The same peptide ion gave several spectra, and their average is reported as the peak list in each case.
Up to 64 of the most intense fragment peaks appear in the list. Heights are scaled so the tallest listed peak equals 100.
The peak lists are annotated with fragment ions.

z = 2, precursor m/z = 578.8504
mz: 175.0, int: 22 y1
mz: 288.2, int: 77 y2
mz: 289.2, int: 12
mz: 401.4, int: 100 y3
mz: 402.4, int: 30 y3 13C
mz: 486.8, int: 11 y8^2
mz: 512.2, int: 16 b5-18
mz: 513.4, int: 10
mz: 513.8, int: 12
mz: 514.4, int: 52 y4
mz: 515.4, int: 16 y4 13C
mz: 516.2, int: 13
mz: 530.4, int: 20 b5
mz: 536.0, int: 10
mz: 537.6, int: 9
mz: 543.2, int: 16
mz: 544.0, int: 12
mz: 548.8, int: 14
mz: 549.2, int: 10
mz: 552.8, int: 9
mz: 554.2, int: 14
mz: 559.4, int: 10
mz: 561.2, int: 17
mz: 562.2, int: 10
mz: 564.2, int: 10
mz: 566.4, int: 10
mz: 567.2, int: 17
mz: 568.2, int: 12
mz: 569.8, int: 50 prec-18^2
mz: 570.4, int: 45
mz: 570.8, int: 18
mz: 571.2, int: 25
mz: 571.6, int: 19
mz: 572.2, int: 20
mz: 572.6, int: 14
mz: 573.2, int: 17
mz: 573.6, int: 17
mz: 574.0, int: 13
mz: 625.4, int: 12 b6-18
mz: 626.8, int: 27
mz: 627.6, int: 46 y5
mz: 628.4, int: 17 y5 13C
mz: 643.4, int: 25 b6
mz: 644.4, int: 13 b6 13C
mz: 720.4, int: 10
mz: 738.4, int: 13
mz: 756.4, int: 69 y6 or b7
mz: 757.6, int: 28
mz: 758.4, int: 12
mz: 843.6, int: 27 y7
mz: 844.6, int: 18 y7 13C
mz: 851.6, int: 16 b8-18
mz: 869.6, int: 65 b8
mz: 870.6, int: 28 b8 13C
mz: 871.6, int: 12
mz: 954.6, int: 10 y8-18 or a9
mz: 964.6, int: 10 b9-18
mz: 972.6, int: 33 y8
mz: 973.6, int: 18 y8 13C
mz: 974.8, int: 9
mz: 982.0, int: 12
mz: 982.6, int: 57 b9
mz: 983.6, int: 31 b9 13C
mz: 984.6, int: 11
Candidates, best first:
  ALESELLLLR	99%
Mods: none | Chemical formula: C52H93N13O16 | Matched intensity: 62% | Residues the ladder does not order: A1-L2, S4-E5

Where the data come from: The sample derives from Danio rerio. Ion dissociation was performed by CID. Fragment m/z values are accurate only to about 0.5.